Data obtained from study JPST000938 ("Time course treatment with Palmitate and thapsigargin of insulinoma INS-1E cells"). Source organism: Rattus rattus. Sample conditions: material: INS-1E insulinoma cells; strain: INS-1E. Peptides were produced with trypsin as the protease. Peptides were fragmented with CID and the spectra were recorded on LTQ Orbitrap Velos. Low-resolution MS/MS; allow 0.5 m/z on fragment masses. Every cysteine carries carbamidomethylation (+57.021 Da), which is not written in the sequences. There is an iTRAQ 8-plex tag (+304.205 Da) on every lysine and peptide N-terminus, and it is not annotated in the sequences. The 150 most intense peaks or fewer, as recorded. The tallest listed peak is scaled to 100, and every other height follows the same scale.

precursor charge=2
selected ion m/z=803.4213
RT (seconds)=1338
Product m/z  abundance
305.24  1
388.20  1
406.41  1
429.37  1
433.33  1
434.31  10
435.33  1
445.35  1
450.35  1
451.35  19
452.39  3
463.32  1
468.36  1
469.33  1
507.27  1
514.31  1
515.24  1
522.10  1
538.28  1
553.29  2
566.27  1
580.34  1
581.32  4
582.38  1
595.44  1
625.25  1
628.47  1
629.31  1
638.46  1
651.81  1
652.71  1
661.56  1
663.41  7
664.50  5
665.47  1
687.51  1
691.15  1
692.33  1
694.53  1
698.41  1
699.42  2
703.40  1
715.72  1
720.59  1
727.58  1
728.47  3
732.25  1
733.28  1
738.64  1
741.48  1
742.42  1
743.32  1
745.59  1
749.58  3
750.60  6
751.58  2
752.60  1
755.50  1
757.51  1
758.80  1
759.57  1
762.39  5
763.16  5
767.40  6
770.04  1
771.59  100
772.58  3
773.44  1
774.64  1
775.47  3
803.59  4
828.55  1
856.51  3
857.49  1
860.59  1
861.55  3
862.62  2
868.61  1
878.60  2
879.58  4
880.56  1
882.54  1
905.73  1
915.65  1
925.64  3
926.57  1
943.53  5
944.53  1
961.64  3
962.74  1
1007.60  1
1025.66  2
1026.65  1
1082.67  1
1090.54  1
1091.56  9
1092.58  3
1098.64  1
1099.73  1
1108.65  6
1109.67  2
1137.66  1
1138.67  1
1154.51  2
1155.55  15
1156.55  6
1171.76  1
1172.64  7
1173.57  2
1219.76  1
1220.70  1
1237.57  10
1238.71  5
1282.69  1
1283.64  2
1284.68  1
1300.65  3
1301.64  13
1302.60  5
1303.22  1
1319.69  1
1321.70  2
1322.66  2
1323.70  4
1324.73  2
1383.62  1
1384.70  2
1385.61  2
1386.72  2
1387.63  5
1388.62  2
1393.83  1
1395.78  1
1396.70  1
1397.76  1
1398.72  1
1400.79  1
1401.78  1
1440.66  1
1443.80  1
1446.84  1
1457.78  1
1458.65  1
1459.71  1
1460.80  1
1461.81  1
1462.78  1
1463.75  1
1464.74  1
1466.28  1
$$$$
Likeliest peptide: EFM(ox)QSPDK
Confidence: confident
PTMs: oxidation on M3
Theoretical neutral mass: 1604.8330 Da
Precursor mass error: -3.1 ppm
Backbone bonds with an ion: 6 of 7
Residues whose order the peaks leave open: P6-D7
Peak assignments:
451.35: y1
663.41: y3
750.60: y4
1025.66: y6
1172.64: y7
434.31: b1
581.32: b2
728.47: b3
856.51: b4
943.53: b5
1155.55: b7
861.55: y5-NH3
435.33: b1 13C
452.39: y1 13C
582.38: b2 13C
751.58: y4 13C
857.49: b4 13C
862.62: y5-NH3 13C
944.53: b5 13C
1026.65: y6 13C
1156.55: b7 13C
1173.57: y7 13C